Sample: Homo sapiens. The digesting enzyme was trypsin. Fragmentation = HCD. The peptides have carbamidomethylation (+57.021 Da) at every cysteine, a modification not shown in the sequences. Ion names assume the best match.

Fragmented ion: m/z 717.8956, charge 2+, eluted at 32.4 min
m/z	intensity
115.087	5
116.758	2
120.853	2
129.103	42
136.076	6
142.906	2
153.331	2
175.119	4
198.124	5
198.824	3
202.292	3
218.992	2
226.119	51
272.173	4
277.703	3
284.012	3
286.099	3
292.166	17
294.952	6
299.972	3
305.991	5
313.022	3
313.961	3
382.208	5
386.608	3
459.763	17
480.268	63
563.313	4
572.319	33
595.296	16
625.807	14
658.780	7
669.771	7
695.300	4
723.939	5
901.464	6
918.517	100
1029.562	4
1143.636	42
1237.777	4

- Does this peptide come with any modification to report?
  Yes. What should be reported: deamidation on N8.

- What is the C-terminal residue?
  Arginine, R.

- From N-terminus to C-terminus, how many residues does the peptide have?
  12 amino acid residues.

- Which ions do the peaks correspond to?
  y1 = 175.119; y2 = 272.173; y4 = 480.268; y5 = 595.296; y8 = 918.517; y8++ = 459.763; y10 = 1143.636; y10++ = 572.319; b2 = 292.166; y9-NH3 = 1029.562; internal PQ-CO = 198.124; internal PQ = 226.119; Imm-Y = 136.076

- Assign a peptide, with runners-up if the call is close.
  {"YKPQPLIN(+0.98)HAPR": 0.99}

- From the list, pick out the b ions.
  b2.